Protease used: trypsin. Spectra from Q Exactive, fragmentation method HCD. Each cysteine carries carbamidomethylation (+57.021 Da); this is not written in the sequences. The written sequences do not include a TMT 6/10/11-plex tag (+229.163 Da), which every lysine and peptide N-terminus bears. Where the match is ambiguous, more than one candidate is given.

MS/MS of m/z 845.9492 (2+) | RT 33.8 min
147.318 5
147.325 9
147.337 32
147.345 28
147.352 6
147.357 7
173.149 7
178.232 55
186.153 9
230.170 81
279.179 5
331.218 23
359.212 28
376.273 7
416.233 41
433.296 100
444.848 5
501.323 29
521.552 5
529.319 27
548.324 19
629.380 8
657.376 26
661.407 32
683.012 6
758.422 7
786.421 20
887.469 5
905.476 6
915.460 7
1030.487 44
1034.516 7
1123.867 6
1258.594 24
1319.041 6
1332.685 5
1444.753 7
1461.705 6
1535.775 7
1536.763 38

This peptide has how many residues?
11 residues in total.

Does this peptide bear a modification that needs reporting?
Nope.

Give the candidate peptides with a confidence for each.
EGLQEEDLDGK (confidence 99%)

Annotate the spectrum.
y_1 376.273
y_2 433.296
y_3 548.324
y_4 661.407
y_6 905.476
y_7 1034.516
y_10 1332.685
b_1 359.212
b_2 416.233
b_3 529.319
b_4 657.376
b_5 786.421
b_6 915.460
b_7 1030.487
b_9 1258.594
y_5-H2O 758.422
y_6-H2O 887.469
a_1 331.218
a_3 501.323
a_4 629.380
intact tag 230.170

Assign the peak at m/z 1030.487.
The signal at m/z 1030.487 corresponds to b_7, namely the first 7 residues (EGLQEED), charge 1+.

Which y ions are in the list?
y1, y2, y3, y4, y6, y7 and y10.

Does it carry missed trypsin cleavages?
Count: 0.

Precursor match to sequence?
The calculated m/z equals 845.9486; accordingly, the error equals +0.7 ppm.